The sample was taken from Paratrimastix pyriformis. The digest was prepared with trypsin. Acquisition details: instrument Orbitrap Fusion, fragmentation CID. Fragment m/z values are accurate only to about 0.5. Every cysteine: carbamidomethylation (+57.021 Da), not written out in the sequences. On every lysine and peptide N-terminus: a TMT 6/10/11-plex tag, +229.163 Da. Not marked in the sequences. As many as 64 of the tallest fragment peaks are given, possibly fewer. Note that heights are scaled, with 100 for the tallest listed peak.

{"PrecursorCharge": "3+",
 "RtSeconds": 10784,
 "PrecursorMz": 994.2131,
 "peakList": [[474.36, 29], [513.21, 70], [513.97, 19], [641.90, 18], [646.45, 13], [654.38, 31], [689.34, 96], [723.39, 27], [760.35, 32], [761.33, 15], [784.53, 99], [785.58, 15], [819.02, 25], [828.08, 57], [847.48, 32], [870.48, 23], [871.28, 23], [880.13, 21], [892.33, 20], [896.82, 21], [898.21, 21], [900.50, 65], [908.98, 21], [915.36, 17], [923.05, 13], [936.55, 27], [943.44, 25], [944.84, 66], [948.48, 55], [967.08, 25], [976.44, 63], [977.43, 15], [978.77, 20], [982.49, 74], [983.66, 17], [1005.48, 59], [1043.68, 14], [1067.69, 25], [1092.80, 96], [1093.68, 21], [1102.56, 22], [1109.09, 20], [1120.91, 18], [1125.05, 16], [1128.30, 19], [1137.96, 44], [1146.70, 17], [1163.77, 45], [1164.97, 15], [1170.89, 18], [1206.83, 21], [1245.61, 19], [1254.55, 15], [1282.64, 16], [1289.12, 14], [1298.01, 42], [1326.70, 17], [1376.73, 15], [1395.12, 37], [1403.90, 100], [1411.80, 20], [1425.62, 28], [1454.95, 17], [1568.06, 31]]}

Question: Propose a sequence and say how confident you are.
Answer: LGIPLFIGELGDLSYASGTSASQSLVR (99%)

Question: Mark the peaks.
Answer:
- y4, 474.36
- b3, 513.21
- y6, 689.34
- b5, 723.39
- y7, 760.35
- y7 isotope, 761.33
- b13²⁺, 784.53
- b14-H2O²⁺, 819.02
- b14²⁺, 828.08
- y8, 847.48
- b6, 870.48
- b15-H2O²⁺, 900.50
- b16²⁺, 944.84
- y9, 948.48
- y10, 1005.48
- b19²⁺, 1067.69
- y11, 1092.80
- y11 isotope, 1093.68
- b21²⁺, 1146.70
- y12, 1163.77
- y12 isotope, 1164.97
- b24²⁺, 1298.01
- y13, 1326.70
- b26²⁺, 1403.90
- b12, 1454.95
- b13, 1568.06

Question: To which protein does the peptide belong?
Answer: Glycoside hydrolase family 5 domain-containing protein (PAPYR_4874, A0ABQ8URF9), residues 336 to 362.

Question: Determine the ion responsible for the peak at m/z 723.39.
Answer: m/z 723.39 corresponds to b5, i.e. the first 5 residues (LGIPL), charge 1+.

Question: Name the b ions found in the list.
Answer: b3, b5, b6, b12, b13, b14, b16, b19, b21, b24 and b26.